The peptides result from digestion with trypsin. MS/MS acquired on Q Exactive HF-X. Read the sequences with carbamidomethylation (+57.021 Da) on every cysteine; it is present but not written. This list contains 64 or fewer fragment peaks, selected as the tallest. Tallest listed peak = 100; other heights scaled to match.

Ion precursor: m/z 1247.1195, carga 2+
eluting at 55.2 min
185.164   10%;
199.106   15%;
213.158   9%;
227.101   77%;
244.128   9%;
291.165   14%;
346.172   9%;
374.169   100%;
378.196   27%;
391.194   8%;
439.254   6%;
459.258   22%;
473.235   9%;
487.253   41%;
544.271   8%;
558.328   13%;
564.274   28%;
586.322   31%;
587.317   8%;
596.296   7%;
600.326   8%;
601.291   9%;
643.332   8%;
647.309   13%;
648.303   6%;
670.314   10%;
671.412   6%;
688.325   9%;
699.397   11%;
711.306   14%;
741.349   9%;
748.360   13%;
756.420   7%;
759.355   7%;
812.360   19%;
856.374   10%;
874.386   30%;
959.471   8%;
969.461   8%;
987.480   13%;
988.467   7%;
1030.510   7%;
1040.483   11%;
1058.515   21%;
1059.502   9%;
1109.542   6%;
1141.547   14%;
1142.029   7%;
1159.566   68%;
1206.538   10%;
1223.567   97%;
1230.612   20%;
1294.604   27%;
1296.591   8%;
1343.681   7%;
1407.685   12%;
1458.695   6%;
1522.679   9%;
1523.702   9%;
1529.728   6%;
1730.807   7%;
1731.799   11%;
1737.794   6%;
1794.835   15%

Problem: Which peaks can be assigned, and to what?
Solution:
y(3)	291.165
y(4)	378.196
y(5)	564.274
y(6)	711.306
y(7)	812.360
y(11)	1223.567
y(12)	1294.604
y(13)	1407.685
y(17)	1737.794
y(18)	1794.835
b(2)	213.158
b(4)	439.254
b(5)	586.322
b(6)	699.397
b(7)	756.420
y(6)-CH4SO	647.309
y(7)-CH4SO	748.360
y(11)-CH4SO	1159.566
y(11)-NH3	1206.538
y(12)-CH4SO	1230.612
y(13)-CH4SO	1343.681
a(2)	185.164
a(5)	558.328
a(6)	671.412
int. PEF	374.169
int. LPEF	487.253
int. PEFLG	544.271
int. PEFLGG	601.291

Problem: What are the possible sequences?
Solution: VLPEFLGGSADLAPSNLTM[+15.9949]WSGSK
Assignment confidence: confident, 99%

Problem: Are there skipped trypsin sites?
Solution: Zero missed sites.